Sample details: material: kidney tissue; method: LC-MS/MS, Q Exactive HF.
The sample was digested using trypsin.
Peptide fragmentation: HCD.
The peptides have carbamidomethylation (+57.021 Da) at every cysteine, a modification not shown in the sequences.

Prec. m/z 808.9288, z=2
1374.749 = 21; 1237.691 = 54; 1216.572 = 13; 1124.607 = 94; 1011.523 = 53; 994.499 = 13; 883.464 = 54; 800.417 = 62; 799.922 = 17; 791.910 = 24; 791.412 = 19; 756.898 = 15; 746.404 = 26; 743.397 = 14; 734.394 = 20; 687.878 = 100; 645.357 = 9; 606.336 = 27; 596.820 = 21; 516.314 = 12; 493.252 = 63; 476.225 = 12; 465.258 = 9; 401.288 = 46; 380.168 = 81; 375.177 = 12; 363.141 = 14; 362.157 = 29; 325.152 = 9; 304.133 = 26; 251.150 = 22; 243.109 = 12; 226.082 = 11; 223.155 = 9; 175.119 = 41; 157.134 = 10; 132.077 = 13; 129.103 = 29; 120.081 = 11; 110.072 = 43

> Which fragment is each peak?
110.072 is immonium H | 175.119 is y1 | 223.155 is HL-CO internal | 226.082 is b2-NH3 | 243.109 is b2 | 251.150 is HL internal | 362.157 is b3-H2O | 363.141 is b3-NH3 | 380.168 is b3 | 401.288 is y3 | 465.258 is a4 | 476.225 is b4-NH3 | 493.252 is b4 | 516.314 is y4 | 606.336 is b5 | 645.357 is y5 | 687.878 is y11²⁺ | 734.394 is b6 | 743.397 is y12-NH3²⁺ | 746.404 is y6 | 799.922 is p-H2O²⁺ | 800.417 is p-NH3²⁺ | 883.464 is y7 | 994.499 is y8-NH3 | 1011.523 is y8 | 1124.607 is y9 | 1216.572 is b10 | 1237.691 is y10 | 1374.749 is y11

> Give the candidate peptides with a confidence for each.
NQHLLQHTQ(deam)DLLR (confidence 0.99)

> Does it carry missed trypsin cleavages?
No missed cleavages.

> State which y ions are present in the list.
y1, y3, y4, y5, y6, y7, y8, y9, y10 and y11.